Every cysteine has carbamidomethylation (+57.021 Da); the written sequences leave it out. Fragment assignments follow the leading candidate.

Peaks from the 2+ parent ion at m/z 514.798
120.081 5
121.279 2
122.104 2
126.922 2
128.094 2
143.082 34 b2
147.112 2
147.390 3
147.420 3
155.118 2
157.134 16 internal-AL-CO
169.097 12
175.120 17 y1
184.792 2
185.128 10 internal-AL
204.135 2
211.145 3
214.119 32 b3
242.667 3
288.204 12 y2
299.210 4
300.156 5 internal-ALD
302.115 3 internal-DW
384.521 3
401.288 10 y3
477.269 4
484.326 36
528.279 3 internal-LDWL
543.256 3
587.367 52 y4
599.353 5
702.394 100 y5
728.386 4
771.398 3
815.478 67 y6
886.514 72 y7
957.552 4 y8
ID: AAALDWLLR [0.99]
Elemental formula: C48H77N13O12
Share of listed intensity explained: 81%
Bonds covered: 8 of 8
From protein: Protein VAC14 homolog (LOC113505326, A0A7E5WU15)
Order not shown by the fragments: none

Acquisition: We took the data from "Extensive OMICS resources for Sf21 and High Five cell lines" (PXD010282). Species listed for the study: Spodoptera frugiperda and Trichoplusia ni. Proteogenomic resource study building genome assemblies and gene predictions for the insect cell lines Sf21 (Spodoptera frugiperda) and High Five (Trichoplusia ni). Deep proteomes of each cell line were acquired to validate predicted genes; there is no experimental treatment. Experimental condition: strain: High Five; material: cells; extract: tryptic peptides, high pH reversed-phase prefractionated; method: MaxQuant Andromeda peak list, HCD FTMS. Peptides were produced with trypsin as the protease. Peaks come from MaxQuant's processed lists, in which most multiply charged fragments are given as 1+.